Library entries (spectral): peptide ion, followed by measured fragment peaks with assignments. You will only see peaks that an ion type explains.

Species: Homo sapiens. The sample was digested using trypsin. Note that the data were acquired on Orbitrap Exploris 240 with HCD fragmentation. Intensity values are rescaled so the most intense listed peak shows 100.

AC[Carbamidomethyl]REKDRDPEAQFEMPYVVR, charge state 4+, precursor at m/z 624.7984
101.071 10 immonium Q
102.055 13 immonium E
104.053 21 immonium M
120.081 51 immonium F
136.076 13 immonium Y
175.119 18 y1
233.128 9 int(PY-CO)
249.123 3 int(FE-CO)
257.161 3 y2-NH3
261.123 10 int(PY)
274.187 4 y2
277.118 6 int(FE)
317.189 28 y5++
360.191 6 int(PYV)
373.255 13 y3
382.709 3 y6++
426.199 3 int(PEAQ)
443.538 4 b11+++
486.224 6 b12+++
516.237 17 b8++
536.318 20 y4
629.282 11 b10++
633.371 100 y5
664.801 13 b11++
720.318 4 b12-NH3++
728.831 37 b12++
760.337 7 b6
764.411 23 y6
793.849 3 b13-NH3++
802.363 14 b13++
866.887 44 b14++
893.452 9 y7
932.399 5 b15++
932.909 7 b15++ iso1
1031.466 5 b8
1040.521 5 y8
Reliability: 99%